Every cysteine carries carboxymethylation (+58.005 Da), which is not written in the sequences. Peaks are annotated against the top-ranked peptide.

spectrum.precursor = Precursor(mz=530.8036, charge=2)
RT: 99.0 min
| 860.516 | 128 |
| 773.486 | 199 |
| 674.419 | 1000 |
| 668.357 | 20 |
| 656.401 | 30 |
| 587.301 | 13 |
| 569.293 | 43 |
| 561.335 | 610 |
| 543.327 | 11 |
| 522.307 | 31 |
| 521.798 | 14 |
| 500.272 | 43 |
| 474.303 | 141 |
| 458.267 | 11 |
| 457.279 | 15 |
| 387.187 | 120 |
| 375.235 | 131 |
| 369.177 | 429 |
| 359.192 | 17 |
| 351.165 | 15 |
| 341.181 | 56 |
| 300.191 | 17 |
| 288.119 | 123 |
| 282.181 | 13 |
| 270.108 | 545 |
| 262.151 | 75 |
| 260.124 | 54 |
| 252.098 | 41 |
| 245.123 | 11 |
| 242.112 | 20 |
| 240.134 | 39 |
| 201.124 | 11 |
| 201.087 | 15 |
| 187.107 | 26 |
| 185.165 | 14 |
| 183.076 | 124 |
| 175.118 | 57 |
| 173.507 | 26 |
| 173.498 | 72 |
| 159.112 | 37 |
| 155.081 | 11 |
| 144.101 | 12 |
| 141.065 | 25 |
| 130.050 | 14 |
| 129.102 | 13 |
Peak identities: 175.12 -> y1 | 262.15 -> y2 | 375.24 -> y3 | 474.30 -> y4 | 561.34 -> y5 | 674.42 -> y6 | 773.49 -> y7 | 860.52 -> y8 | 130.05 -> b1 | 201.09 -> b2 | 288.12 -> b3 | 387.19 -> b4 | 500.27 -> b5 | 587.30 -> b6 | 245.12 -> y2-NH3 | 457.28 -> y4-NH3 | 543.33 -> y5-H2O | 656.40 -> y6-H2O | 183.08 -> b2-H2O | 270.11 -> b3-H2O | 369.18 -> b4-H2O | 569.29 -> b6-H2O | 668.36 -> b7-H2O | 260.12 -> a3 | 359.19 -> a4 | 521.80 -> p-H2O++ | 159.11 -> internal SV-CO | 187.11 -> internal SV | 201.12 -> internal LS | 282.18 -> internal SVL-H2O | 300.19 -> internal SVL
Ranked matches:
#1 (ac)-SASVLSVISR	0.99
Calculated monoisotopic mass: 1059.5924 Da | Precursor mass error: +0.2 ppm | Explained intensity: 91% | Observed mass: 1059.593 Da | Order taken from the database: none

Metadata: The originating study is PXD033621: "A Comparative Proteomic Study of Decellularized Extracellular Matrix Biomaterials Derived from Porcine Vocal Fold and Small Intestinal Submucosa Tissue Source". Source species: Sus scrofa. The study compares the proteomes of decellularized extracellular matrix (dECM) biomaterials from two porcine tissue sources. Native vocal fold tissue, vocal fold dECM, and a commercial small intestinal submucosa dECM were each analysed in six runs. Experimental condition: material: vocal fold; treatment: decellularized. The digestion used trypsin. Mass spectrometer used: Orbitrap Fusion.